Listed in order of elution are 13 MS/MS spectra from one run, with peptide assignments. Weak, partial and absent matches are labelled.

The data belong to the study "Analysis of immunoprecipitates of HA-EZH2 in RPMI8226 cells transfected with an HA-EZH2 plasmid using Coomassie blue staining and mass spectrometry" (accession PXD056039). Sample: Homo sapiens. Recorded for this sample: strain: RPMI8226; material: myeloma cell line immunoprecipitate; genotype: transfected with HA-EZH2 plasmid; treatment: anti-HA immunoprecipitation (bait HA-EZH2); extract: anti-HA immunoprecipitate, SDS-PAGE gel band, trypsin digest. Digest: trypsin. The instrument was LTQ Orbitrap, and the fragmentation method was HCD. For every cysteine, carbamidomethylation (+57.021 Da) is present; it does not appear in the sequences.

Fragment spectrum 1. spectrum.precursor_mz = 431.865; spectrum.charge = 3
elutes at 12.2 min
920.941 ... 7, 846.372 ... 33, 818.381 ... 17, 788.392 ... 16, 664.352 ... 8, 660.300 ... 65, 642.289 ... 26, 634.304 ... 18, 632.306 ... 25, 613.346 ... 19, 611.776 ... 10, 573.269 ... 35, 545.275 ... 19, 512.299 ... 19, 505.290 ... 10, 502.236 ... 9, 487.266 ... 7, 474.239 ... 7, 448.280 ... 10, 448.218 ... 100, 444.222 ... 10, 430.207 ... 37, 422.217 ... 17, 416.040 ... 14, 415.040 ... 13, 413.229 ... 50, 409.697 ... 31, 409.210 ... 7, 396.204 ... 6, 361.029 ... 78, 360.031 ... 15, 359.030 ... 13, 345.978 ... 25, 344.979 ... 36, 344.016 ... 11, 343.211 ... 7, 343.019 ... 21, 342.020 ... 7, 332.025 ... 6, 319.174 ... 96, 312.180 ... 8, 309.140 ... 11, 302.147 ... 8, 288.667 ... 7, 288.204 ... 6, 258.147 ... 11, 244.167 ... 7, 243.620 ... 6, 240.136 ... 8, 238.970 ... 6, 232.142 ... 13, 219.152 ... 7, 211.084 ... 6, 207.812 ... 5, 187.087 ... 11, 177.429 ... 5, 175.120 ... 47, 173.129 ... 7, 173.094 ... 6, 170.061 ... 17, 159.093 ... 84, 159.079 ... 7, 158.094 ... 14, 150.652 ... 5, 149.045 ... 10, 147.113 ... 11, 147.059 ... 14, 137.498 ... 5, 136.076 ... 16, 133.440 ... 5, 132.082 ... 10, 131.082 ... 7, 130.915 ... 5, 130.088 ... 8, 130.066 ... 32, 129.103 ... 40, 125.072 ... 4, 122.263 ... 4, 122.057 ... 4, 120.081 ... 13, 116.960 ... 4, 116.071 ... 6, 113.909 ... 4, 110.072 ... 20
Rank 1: ASREESWESGR (99%)
Peak identities:
a2+	131.082
b3++	158.094
b2+	159.079
imm W	159.093
y1+	175.120
y2+	232.142
y3-NH3+	302.147
y5-NH3++	309.140
y3+	319.174
y4-H2O+	430.207
b4+	444.222
y4+	448.218
a5+	545.275
b5+	573.269
y10++	611.776
a6+	632.306
y5+	634.304
b6-H2O+	642.289
b6+	660.300
a7+	818.381
b7+	846.372

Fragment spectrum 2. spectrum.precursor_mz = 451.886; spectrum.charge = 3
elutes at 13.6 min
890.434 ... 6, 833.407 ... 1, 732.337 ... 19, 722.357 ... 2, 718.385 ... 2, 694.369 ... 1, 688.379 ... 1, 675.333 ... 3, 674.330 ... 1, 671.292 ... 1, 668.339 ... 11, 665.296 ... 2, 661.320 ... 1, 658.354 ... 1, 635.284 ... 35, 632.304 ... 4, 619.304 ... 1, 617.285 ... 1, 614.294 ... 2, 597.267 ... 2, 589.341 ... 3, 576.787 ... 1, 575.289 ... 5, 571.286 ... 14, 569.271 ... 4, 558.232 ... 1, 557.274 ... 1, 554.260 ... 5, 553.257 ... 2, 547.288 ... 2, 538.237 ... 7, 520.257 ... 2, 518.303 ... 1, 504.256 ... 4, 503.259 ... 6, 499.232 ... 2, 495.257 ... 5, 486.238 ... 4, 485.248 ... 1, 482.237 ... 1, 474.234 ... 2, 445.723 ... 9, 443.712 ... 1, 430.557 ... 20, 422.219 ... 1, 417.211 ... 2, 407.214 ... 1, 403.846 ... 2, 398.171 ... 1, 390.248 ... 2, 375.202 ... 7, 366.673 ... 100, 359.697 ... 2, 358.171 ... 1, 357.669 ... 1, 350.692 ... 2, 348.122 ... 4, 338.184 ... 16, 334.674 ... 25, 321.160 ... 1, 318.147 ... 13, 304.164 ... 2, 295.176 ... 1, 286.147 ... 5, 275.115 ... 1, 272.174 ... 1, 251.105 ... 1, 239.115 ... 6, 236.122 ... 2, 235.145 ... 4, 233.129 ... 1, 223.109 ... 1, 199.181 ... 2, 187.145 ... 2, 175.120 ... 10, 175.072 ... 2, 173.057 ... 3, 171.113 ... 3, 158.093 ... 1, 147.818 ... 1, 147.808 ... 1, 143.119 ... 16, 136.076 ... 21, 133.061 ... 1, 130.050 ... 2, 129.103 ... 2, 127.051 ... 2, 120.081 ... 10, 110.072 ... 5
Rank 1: KVM[Oxidation]EAFEQAER (90%)
Peak identities:
imm F	120.081
y1-NH3+	158.093
y1+	175.120
y2+	304.164
y3-NH3+	358.171
prec-CH4SO+++	430.557
y4-H2O+	485.248
b4-H2O+	486.238
y4+	503.259
b4+	504.256
b5-H2O+	557.274
b5+	575.289
y5-H2O+	614.294
y5+	632.304
b6-CH4SO+	658.354
b6+	722.357

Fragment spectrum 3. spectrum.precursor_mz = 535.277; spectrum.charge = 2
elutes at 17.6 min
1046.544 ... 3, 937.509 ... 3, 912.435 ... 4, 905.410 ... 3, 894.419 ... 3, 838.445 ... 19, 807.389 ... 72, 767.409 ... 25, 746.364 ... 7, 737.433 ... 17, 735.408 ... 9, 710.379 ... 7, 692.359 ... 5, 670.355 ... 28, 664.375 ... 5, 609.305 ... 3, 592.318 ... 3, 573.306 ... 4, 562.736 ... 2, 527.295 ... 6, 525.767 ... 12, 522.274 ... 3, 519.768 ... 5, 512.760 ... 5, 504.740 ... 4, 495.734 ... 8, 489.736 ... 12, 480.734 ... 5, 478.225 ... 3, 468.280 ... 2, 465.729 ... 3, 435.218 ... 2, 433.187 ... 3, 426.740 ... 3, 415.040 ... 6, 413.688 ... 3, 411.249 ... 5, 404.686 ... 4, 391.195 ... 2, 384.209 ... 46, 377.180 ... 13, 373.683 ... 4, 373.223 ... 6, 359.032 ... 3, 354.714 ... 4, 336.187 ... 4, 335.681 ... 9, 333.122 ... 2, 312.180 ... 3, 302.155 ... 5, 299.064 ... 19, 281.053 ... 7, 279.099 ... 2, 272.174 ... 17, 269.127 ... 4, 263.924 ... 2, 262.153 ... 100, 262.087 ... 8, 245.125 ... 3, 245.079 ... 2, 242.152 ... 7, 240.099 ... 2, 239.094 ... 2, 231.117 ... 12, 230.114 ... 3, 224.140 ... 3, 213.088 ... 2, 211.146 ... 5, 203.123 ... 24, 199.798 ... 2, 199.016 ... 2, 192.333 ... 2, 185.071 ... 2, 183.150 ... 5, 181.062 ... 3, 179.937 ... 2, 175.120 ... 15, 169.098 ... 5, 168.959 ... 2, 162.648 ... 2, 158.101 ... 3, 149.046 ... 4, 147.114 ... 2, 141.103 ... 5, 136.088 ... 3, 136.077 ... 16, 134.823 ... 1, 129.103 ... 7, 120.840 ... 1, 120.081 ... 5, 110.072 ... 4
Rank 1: MVAPPAEPTR with an M+1 precursor (75%)
Peak identities:
y1+	175.120
a2+	203.123
b2+	231.117
b3+	302.155
y6++	335.681
y3+	373.223
y7++	384.209
y5+	573.306
y6+	670.355
y7+	767.409
y8+	838.445
y9+	937.509

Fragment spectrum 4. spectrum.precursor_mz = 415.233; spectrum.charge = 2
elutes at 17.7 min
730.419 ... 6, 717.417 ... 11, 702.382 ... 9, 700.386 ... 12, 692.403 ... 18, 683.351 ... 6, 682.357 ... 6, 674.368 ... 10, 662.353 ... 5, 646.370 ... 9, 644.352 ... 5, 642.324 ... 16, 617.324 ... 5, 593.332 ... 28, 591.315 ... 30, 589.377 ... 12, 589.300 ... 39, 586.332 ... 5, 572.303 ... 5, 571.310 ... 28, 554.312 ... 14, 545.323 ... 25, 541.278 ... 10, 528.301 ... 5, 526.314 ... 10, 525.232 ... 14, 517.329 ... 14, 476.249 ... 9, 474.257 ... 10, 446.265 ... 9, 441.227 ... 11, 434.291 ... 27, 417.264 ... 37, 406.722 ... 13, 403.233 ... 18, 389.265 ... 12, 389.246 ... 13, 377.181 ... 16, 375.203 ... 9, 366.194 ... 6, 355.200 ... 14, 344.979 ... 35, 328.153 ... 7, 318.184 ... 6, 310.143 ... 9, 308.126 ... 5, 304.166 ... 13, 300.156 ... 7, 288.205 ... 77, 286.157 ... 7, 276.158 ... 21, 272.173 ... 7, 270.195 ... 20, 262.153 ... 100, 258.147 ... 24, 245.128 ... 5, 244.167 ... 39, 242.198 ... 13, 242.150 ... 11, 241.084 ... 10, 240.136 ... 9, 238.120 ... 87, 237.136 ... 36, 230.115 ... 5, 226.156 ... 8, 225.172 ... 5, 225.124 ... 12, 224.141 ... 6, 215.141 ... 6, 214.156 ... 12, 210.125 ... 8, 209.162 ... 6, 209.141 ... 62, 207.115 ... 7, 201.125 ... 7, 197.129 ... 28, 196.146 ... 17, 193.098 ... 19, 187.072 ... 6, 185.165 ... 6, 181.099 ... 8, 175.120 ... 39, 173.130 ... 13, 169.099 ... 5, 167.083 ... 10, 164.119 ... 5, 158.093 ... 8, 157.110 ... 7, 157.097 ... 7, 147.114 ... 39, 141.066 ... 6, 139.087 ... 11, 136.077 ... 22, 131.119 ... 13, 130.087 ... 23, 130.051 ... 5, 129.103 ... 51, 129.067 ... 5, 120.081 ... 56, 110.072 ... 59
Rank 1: HVFGLEK (99%)
Peak identities:
imm H	110.072
imm F	120.081
y1-H2O+	129.103
y1-NH3+	130.087
y1+	147.114
a2+	209.141
b2+	237.136
y2-H2O+	258.147
y2+	276.158
int. GLE	300.156
int. VFG	304.166
int. FGL	318.184
b3-H2O+	366.194
y3+	389.246
prec-NH3++	406.722
b4+	441.227
y4+	446.265
a5+	526.314
b5+	554.312
y5+	593.332
b6+	683.351
y6+	692.403

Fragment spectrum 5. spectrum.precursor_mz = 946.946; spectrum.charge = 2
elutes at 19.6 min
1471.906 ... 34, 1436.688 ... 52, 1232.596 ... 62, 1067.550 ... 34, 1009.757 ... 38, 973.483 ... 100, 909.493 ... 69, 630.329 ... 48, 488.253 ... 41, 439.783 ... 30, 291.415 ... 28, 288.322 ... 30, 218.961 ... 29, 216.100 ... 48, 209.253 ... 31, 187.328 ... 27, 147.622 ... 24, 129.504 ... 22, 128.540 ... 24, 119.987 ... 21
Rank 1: TNIQGM[Oxidation]TGTPM[Oxidation]VAASPER (90%)
Peak identities:
b2+	216.100
y4+	488.253
y6+	630.329
y9-CH4SO+	909.493
y9+	973.483
y11-CH4SO+	1067.550
y12+	1232.596
y14+	1436.688

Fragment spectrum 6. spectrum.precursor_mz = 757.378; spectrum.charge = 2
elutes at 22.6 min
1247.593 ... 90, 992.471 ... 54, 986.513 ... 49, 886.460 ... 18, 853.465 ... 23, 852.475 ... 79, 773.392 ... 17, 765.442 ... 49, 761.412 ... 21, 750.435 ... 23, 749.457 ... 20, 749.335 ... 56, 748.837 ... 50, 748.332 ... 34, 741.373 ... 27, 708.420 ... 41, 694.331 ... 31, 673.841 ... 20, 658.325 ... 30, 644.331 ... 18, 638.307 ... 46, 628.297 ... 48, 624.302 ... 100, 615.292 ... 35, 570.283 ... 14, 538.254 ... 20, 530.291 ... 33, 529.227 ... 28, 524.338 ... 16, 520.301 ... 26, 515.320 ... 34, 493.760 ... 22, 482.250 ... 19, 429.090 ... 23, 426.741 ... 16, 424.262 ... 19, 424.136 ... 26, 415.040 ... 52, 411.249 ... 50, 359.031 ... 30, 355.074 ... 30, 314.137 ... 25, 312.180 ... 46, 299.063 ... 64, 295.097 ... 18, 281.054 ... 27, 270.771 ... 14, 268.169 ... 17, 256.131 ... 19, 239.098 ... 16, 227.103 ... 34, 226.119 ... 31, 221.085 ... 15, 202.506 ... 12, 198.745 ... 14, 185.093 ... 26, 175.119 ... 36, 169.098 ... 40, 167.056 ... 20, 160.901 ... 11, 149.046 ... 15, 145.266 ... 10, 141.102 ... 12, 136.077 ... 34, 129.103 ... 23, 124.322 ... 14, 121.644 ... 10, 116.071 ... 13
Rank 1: SPESQVIGENTKQP (90%)
Peak identities:
y1+	116.071
b2+	185.093
y2-H2O+	226.119
y2-NH3+	227.103
b3+	314.137
b5+	529.227
y5-NH3+	570.283
b6+	628.297
b7+	741.373
y7+	773.392
y8+	886.460

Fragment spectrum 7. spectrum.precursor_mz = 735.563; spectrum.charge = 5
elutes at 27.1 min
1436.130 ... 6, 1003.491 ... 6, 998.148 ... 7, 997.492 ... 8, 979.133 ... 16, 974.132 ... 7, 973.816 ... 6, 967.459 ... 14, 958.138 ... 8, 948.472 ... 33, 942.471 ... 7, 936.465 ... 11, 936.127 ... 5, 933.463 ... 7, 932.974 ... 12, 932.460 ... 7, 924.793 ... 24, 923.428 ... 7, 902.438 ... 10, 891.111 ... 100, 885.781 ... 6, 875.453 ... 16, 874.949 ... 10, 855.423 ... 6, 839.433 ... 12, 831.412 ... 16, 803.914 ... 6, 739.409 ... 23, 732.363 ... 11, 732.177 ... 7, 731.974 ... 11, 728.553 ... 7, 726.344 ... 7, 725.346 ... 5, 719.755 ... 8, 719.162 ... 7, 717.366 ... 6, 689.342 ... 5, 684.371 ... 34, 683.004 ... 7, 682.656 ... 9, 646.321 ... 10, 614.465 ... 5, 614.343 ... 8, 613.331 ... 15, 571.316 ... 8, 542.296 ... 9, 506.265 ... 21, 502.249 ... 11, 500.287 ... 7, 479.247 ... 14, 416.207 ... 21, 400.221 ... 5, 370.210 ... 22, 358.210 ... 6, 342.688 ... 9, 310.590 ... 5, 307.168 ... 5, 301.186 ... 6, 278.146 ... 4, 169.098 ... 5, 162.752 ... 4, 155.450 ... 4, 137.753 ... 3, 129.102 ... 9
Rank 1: KAEAAAAAM[Oxidation]ATPARPGEAEDAAERPLQDEPAAAAGPGK (90%)
Peak identities:
y1-H2O+	129.102
int. PA	169.098
y3+	301.186
b7++	307.168
b8++	342.688
y4+	358.210
y9++	370.210
b4+	400.221
b9++	416.207
y6+	500.287
b11++	502.249
b6+	542.296
y7+	571.316
b7+	613.331
b8+	684.371
prec-H2O^5	731.974
prec-H2O^5 13C	732.177
y9+	739.409
y16++	803.914
b9+	831.412
y17++	839.433
y18++	874.949
y18++ 13C	875.453
y27+++	891.111
b10+	902.438
y28+++	924.793
y19++	932.460
b28+++	936.127
b28+++ 13C	936.465
y29+++	948.472
b29+++	979.133
y30+++	997.492
b11+	1003.491

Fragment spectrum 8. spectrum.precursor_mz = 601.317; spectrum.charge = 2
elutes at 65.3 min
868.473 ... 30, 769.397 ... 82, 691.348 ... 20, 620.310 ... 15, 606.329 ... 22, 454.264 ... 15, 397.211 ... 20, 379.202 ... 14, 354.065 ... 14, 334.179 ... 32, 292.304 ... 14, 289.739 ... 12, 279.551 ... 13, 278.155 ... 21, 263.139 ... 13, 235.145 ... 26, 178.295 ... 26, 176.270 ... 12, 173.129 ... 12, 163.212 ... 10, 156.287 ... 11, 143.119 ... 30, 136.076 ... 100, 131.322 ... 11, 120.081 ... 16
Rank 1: GLYVYSLQMK (90%)
Peak identities:
imm Y	136.076
a2+	143.119
int. YV-CO	235.145
int. YV	263.139
y2+	278.155
b3+	334.179
y5+	606.329
y6+	769.397
y7+	868.473

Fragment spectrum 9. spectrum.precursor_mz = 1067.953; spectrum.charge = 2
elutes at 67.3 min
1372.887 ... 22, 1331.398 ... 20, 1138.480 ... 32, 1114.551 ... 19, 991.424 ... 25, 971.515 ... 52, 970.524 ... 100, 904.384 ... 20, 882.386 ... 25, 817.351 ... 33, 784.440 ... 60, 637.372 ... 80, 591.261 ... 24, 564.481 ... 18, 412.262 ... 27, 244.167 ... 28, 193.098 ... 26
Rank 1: MIM[Oxidation]EGQYQFSSPEWDDR (65%); M[Oxidation]IMEGQYQFSSPEWDDR (25%)
The peaks do not settle the modification site.
Peak identities, assuming the first:
y4+	591.261
y6+	817.351
y7+	904.384
y8+	991.424
y9+	1138.480

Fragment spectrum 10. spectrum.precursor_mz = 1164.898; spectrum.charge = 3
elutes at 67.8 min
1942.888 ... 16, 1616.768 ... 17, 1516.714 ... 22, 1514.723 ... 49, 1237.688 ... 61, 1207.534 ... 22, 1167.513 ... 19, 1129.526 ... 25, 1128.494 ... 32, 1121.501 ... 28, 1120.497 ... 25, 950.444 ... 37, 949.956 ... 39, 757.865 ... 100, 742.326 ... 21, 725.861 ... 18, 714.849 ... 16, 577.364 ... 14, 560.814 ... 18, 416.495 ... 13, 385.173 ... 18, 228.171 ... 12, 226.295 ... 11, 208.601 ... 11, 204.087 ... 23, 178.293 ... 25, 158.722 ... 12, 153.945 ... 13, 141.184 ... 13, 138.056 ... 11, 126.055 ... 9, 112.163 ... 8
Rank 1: LQALKEEPQTVPEMPGETPPLSPIDM[Oxidation]ESQER (60%)
Peak identities:
int. PGET	385.173
b10-H2O++	560.814
y13++	757.865
y17++	949.956
y9+	1120.497
y9+ 13C	1121.501
y10+	1207.534
b11+	1237.688
y13+	1514.723

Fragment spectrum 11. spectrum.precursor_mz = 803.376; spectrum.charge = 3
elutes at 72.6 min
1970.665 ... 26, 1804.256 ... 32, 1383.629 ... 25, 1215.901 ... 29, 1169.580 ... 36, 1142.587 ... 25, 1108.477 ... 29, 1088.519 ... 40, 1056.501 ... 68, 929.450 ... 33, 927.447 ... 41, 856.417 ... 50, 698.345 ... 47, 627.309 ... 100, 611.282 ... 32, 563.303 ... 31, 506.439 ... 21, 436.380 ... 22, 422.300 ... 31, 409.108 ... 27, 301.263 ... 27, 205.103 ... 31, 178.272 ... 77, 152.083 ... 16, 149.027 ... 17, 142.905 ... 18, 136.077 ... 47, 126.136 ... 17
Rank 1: MTGGGFGGCTVTLLEASAAPHAM[Oxidation]R (90%)
Peak identities:
a2+	205.103
y5+	627.309
y6+	698.345
y8+	856.417
y9+	927.447
y18++	929.450
y10+	1056.501
y22++	1088.519
b12-H2O+	1108.477
y11+	1169.580

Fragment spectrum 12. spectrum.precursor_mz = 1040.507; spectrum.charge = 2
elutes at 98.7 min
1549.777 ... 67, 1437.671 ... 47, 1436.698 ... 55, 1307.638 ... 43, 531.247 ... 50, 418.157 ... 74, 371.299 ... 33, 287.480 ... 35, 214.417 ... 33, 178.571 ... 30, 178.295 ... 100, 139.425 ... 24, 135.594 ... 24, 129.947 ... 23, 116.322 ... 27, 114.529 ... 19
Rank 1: SDSQIIENDSDLFVDLAAK (60%)
Peak identities:
b4+	418.157
b5+	531.247
y12+	1307.638
y13+	1436.698
y14+	1549.777

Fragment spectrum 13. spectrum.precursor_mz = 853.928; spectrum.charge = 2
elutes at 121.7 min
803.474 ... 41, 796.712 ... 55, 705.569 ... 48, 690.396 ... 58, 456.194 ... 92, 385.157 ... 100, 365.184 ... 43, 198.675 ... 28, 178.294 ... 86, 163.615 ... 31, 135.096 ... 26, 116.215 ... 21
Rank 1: [Gln->pyro-Glu]-QICAFSDVLPVLSM[Oxidation]K (90%)
Peak identities:
b3+	385.157
b4+	456.194
y6+	690.396
y7+	803.474